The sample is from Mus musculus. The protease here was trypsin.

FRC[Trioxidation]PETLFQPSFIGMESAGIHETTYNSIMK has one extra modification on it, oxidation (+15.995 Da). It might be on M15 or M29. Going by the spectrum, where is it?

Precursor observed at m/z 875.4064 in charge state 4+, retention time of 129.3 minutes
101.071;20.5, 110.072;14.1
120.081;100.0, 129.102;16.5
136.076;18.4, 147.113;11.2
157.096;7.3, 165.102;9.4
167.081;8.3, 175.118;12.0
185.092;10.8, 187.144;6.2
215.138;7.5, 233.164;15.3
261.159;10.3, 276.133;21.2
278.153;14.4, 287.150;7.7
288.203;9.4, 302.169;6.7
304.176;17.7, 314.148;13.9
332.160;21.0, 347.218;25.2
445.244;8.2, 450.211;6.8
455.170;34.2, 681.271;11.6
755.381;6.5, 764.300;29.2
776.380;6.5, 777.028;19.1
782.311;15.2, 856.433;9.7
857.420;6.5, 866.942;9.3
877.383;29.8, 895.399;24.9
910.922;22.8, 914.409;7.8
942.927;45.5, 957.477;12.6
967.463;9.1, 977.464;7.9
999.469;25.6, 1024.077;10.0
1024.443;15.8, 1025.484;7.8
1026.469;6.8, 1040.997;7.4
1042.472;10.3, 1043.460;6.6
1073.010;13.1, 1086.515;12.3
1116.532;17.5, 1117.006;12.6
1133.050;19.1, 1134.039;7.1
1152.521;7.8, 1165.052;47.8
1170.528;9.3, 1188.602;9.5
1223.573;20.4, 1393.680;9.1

The site is M15, that is, FRC[Trioxidation]PETLFQPSFIGM[Oxidation]ESAGIHETTYNSIMK. M15, not M29, is consistent with y2 at 278.153, y8 at 957.477 and y10 at 1223.573.

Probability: 90%
Peak assignments:
ion	m/z
Q immonium	101.07
H immonium	110.07
F immonium	120.08
y1-H2O	129.10
Y immonium	136.08
y1	147.11
internal PS-CO	157.10
internal PS-H2O	167.08
internal PS	185.09
internal TL-CO	187.14
internal TL	215.14
internal LF-CO	233.16
internal LF	261.16
internal FQ	276.13
y2	278.15
b2-NH3	287.15
b2	304.18
internal PSF-H2O	314.15
internal PSF	332.16
internal PSFI	445.24
b3	455.17
b5	681.27
y6	755.38
b6-H2O	764.30
y14++	776.38
y21+++	777.03
b6	782.31
y7	856.43
b7-H2O	877.38
b7	895.40
y16++	914.41
y17++	942.93
y8	957.48
y18++	999.47
b8-H2O	1024.44
b8	1042.47
y19++	1073.01
y9	1086.52
y20++	1116.53
y21-CH4SO++	1133.05
b9-H2O	1152.52
y21++	1165.05
b9	1170.53
y10	1223.57
y12	1393.68